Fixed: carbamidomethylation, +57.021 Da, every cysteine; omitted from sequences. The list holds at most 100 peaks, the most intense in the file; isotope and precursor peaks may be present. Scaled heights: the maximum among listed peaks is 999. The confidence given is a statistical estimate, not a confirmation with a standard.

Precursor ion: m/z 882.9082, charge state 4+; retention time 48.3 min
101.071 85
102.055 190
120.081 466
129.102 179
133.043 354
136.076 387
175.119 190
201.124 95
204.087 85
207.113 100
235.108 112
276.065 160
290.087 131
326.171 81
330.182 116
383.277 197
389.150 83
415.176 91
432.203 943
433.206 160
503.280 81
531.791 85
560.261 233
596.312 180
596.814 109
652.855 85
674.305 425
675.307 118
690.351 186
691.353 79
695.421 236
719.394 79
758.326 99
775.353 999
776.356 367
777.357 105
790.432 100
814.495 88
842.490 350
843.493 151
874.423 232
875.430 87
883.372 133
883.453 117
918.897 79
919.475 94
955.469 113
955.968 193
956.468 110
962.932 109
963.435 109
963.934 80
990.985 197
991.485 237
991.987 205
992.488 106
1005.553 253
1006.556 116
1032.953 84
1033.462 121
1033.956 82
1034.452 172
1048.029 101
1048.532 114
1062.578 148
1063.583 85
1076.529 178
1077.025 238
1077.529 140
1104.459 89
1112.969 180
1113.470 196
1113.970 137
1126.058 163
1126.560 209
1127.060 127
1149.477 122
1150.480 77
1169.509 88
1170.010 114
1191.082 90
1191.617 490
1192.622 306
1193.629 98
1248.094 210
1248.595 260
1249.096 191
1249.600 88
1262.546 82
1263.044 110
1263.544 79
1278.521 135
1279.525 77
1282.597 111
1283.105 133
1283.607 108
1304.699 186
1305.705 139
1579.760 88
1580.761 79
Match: LLRPSQFYGELCDLSDKEVEDCVTNQPCR 99%
Error: -2.3 ppm | Share of listed intensity explained: 78% | Bond coverage: 20 of 28 | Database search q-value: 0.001 | Source protein: Complement component C8 beta chain (C8b, Q8BH35) | Location: 88-116 | Protein's organism: Mus musculus | Neutral mass: 3527.604 Da | Termini: one end was not made by the enzyme
Identified fragments: {"175.119": "y1+ +R", "432.203": "y3+ +PC", "560.261": "y4+ +Q", "674.305": "y5+ +N", "775.353": "y6+ +T", "874.423": "y7+ +V", "1034.452": "y8+ +C", "1149.477": "y9+ +D", "1278.521": "y10+ +E", "918.897": "y15++", "1032.953": "y17++ +DL", "1112.969": "y18++ +C", "1169.509": "y19++ +L", "1262.546": "y21++ +GE", "383.277": "b3+ +LLR", "695.421": "b6+ +PSQ", "842.490": "b7+ +F", "1005.553": "b8+ +Y", "503.280": "b8++", "1062.578": "b9+ +G", "531.791": "b9++", "1191.617": "b10+ +E", "596.312": "b10++", "1304.699": "b11+ +L", "652.855": "b11++", "1579.760": "b13+ +CD", "1076.529": "b18++", "1126.058": "b19++ +V", "1248.094": "b21++ +ED", "415.176": "y3-NH3+", "758.326": "y6-NH3+", "1104.459": "y18-NH3++", "814.495": "a7+", "201.124": "int LS", "276.065": "int CD", "389.150": "int LCD", "101.071": "imm Q", "102.055": "imm E", "120.081": "imm F", "133.043": "imm C(cam)", "136.076": "imm Y", "433.206": "y3+ M+1", "596.814": "b10++ M+1", "675.307": "y5+ M+1", "776.356": "y6+ M+1", "777.357": "y6+ M+2", "843.493": "b7+ M+1", "875.430": "y7+ M+1", "1006.556": "b8+ M+1", "1033.462": "y17++ M+1", "1033.956": "y17++ M+2", "1063.583": "b9+ M+1", "1077.025": "b18++ M+1", "1077.529": "b18++ M+2", "1113.470": "y18++ M+1", "1113.970": "y18++ M+2", "1126.560": "b19++ M+1", "1127.060": "b19++ M+2", "1150.480": "y9+ M+1", "1170.010": "y19++ M+1", "1192.622": "b10+ M+1", "1193.629": "b10+ M+2", "1248.595": "b21++ M+1", "1249.096": "b21++ M+2", "1249.600": "b21++ M+3", "1263.044": "y21++ M+1", "1263.544": "y21++ M+2", "1279.525": "y10+ M+1", "1305.705": "b11+ M+1", "1580.761": "b13+ M+1"}

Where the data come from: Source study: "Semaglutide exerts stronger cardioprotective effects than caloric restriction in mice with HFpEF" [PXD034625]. The sample was sourced from Mus musculus. The sample: material: blood plasma. Digestion enzyme: trypsin. The peptide ions were fragmented by HCD.